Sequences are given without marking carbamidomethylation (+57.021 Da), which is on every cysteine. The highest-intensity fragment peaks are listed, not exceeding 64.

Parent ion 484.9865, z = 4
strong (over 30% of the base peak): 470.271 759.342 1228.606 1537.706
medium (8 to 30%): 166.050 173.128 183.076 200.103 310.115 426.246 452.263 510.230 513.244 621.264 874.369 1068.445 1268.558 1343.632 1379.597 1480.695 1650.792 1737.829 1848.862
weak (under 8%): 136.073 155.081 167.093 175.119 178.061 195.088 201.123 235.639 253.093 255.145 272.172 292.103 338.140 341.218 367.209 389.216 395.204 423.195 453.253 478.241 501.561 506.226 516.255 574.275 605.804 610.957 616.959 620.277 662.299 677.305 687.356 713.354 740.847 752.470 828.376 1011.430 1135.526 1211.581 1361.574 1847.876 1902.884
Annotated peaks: 175.119 y1 +R, 272.172 y2 +P, 470.271 y4 +PT, 235.639 y4++, 713.354 y6 +QD, 828.376 y7 +D, 1228.606 y10 +PFR, 1343.632 y11 +D, 1480.695 y12 +H, 740.847 y12++, 1537.706 y13 +G, 513.244 y13+++, 1650.792 y14 +L, 1737.829 y15 +S, 200.103 b2 +AQ, 255.145 y2-NH3, 452.263 y4-H2O, 1211.581 y10-NH3, 605.804 y10-H2O++, 1847.876 y16-H2O, 1848.862 y16-NH3, 183.076 b2-NH3, 167.093 internal-GH-CO, 173.128 internal-SL-CO, 195.088 internal-GH, 201.123 internal-SL, 253.093 internal-HD, 310.115 internal-GHD, 395.204 internal-SLGH, 423.195 internal-LGHD, 516.255 internal-DPFR, 759.342 internal-PFRDQD
What it could be:
- AQSLGHDPFRDQDPTPR - 99%
Mass error: -0.9 ppm | Backbone bonds with an ion: 11 of 16 | Protein: Grh/CP2 DB domain-containing protein (SMACR_06421, A0A8S8ZEQ4) | Protein positions: 56-72 | Taxon: Sordaria macrospora

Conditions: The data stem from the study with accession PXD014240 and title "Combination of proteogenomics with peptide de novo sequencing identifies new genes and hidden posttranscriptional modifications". The sample was prepared from Sordaria macrospora. Digestion of the proteins employed trypsin.